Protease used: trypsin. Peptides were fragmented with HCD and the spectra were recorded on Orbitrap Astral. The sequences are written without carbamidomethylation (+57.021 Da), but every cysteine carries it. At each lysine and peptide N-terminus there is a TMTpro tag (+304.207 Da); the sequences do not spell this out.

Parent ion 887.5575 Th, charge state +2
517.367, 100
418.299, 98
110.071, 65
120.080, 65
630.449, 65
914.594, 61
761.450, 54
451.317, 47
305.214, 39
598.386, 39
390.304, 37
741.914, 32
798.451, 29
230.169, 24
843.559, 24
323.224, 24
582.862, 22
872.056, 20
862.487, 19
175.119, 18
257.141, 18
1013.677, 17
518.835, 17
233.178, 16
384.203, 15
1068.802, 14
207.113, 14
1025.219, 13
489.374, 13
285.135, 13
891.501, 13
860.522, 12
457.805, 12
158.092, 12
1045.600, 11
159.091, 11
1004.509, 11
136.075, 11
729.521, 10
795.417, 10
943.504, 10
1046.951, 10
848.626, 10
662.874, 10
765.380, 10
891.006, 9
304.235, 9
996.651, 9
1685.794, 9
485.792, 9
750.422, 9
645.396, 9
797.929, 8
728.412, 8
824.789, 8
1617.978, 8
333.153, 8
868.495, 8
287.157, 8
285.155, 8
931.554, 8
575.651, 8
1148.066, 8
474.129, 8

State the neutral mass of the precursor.
Taking the proton mass 1.00728 off the m/z and then multiplying by 2 gives 1773.100 Da.

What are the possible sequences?
- LVLVNAVYFK | 0.99

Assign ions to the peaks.
y1 451.317; y2 598.386; y3 761.450; y4 860.522; y5 931.554; y6 1045.600; b1 418.299; b2 517.367; b3 630.449; b4 729.521; b5 843.559; b6 914.594; b7 1013.677; b7-NH3 996.651; a1 390.304; a2 489.374; internal VNA 285.155; immonium F 120.080; immonium Y 136.075; intact tag 305.214

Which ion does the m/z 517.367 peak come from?
m/z: 517.367 | Ion: b2 | Description: the first 2 residues (LV), charge 1+